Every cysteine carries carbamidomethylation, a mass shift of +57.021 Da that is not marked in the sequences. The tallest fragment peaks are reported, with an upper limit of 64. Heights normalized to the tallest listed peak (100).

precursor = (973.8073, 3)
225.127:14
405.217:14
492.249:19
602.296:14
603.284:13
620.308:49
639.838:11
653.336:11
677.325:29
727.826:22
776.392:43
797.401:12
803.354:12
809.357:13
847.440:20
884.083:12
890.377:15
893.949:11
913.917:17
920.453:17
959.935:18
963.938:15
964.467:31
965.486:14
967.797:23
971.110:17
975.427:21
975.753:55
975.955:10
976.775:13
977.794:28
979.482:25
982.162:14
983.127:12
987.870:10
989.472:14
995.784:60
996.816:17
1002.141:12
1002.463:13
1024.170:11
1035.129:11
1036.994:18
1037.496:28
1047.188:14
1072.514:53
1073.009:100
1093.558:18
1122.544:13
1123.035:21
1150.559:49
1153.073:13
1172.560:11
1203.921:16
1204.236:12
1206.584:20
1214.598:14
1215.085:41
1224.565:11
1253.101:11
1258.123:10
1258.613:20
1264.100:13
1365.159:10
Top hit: IGYASQGVAFVPISGWHGDNM(ox)IEPTEK
Conf.: fairly high
Could also be: none
Modifications: oxidation on M21 | Elemental formula: C131H195N33O41S | Intensity explained: 45% | Bonds covered: 7 of 26 | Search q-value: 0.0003 | Observed mass: 2918.400 Da
Interpreted peaks: b4 (405.217), b5 (492.249), b6-H2O (602.296), b6-NH3 (603.284), b6 (620.308), b7 (677.325), y12-H2O^2 (727.826), b8 (776.392), b9 (847.440), y16^2 (913.917), precursor-H2O^3 (967.797), y18^2 (1036.994), y18^2 iso1 (1037.496), y19^2 (1072.514), y19^2 iso1 (1073.009), b11 (1093.558), y21^2 (1150.559), y22^2 (1214.598), b23-NH3^2 (1215.085), y23^2 (1258.123)

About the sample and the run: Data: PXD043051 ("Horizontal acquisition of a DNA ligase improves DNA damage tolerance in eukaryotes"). Sample organism: Adineta vaga. Sample conditions: material: whole animal soluble protein extract. Protease used: trypsin. MS/MS acquired on timsTOF Pro.